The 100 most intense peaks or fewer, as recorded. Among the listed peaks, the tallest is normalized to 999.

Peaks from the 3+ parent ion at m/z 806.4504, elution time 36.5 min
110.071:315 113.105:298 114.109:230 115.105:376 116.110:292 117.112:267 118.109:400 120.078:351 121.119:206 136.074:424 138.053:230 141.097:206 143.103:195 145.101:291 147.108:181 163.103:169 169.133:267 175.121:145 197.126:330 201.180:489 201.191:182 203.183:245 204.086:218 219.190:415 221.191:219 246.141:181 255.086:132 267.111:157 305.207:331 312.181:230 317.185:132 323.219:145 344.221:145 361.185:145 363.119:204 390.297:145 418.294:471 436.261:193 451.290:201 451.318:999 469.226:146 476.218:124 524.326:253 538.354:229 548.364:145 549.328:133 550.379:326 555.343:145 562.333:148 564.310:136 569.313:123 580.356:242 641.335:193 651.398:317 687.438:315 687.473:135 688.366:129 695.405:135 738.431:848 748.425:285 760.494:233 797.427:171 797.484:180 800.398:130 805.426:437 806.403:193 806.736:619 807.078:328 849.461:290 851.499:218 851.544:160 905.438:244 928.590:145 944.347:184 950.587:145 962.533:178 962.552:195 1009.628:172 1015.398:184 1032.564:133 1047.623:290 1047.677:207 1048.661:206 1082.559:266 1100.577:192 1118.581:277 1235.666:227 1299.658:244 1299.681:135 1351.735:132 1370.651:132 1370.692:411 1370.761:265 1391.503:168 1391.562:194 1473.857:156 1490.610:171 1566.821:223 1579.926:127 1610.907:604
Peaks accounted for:
451.318 → y1
580.356 → y2
651.398 → y3
738.431 → y4
851.499 → y5
950.587 → y6
1047.623 → y7
524.326 → y7²⁺
418.294 → b1
849.461 → b4
962.552 → b5
1299.681 → b8
1370.692 → b9
1566.821 → b11
1351.735 → y10-NH3
1118.581 → b7-H2O
1235.666 → b8-CH4SO
641.335 → b8-H2O²⁺
390.297 → a1
110.071 → imm. H
136.074 → imm. Y
113.105 → reporter
114.109 → reporter
115.105 → reporter
116.110 → reporter
117.112 → reporter
118.109 → reporter
121.119 → reporter
Candidates:
1. [+304.2054]-IHFM[+15.9949]LSSYAPVISAEK[+304.2054] 0.98
Modified residues: an iTRAQ 8-plex tag on the N-terminus, oxidation on M4 and an iTRAQ 8-plex tag on K16 | Formula: C97[13C]14H177N25[15N]2O30S | Calculated mass: 2416.3286 Da | Explained intensity: 36% | Bond coverage: 11 of 15

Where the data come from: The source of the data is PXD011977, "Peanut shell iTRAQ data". This one is from Arachis hypogaea. Sample details: run type: fraction series; material: shell; extract: high-pH reversed-phase peptide fraction; itraq channels: mixed treatment conditions. Protein cleavage by trypsin. The experiment used TripleTOF 5600 as its mass spectrometer.